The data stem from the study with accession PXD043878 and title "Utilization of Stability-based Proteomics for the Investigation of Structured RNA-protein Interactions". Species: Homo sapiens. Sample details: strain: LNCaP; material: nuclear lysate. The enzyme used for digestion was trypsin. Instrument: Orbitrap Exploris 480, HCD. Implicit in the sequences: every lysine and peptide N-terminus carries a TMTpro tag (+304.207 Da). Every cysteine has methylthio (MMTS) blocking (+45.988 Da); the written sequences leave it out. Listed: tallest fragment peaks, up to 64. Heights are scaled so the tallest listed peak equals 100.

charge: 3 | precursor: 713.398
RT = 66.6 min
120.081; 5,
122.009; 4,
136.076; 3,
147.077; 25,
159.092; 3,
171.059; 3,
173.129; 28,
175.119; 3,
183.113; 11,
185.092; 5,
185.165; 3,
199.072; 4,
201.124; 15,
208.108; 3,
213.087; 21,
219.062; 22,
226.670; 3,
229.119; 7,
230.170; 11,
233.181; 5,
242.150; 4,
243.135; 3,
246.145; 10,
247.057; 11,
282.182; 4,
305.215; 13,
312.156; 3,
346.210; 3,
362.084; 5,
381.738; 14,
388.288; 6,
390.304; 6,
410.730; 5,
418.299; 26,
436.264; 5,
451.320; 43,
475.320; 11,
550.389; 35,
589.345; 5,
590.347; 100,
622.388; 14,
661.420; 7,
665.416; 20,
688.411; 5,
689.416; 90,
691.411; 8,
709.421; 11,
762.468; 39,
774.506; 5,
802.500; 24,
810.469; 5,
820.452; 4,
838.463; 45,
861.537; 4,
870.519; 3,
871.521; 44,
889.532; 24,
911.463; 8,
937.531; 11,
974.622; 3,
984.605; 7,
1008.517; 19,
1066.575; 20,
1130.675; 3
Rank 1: LGDVISIQPCPDVK (99%)
Chemical formula: C82[13C]14H162N18[15N]4O27S2 | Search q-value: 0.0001 | Taxon: Homo sapiens | Precursor neutral mass: 2137.172 Da | Order not fixed by the main ion series: I7-Q8
Assignments:
120.081; 5 unknown,
122.009; 4 unknown,
136.076; 3 unknown,
147.077; 25 unknown,
159.092; 3 unknown,
171.059; 3 unknown,
173.129; 28 internal-IS-CO,
175.119; 3 unknown,
183.113; 11 internal-IS-H2O,
185.092; 5 internal-PD-CO,
185.165; 3 unknown,
199.072; 4 unknown,
201.124; 15 internal-IS,
208.108; 3 unknown,
213.087; 21 internal-PD,
219.062; 22 internal-PC-CO,
226.670; 3 unknown,
229.119; 7 unknown,
230.170; 11 unknown,
233.181; 5 unknown,
242.150; 4 internal-IQ,
243.135; 3 unknown,
246.145; 10 unknown,
247.057; 11 internal-PC,
282.182; 4 unknown,
305.215; 13 tag ion,
312.156; 3 internal-PDV,
346.210; 3 unknown,
362.084; 5 internal-CPD,
381.738; 14 y4(2+),
388.288; 6 unknown,
390.304; 6 a1,
410.730; 5 unknown,
418.299; 26 b1,
436.264; 5 unknown,
451.320; 43 y1,
475.320; 11 b2,
550.389; 35 y2,
589.345; 5 unknown,
590.347; 100 b3,
622.388; 14 unknown,
661.420; 7 a4,
665.416; 20 y3,
688.411; 5 unknown,
689.416; 90 b4,
691.411; 8 unknown,
709.421; 11 unknown,
762.468; 39 y4,
774.506; 5 a5,
802.500; 24 b5,
810.469; 5 unknown,
820.452; 4 unknown,
838.463; 45 unknown,
861.537; 4 a6,
870.519; 3 unknown,
871.521; 44 b6-H2O,
889.532; 24 b6,
911.463; 8 y5,
937.531; 11 unknown,
974.622; 3 unknown,
984.605; 7 b7-H2O,
1008.517; 19 y6,
1066.575; 20 unknown,
1130.675; 3 b8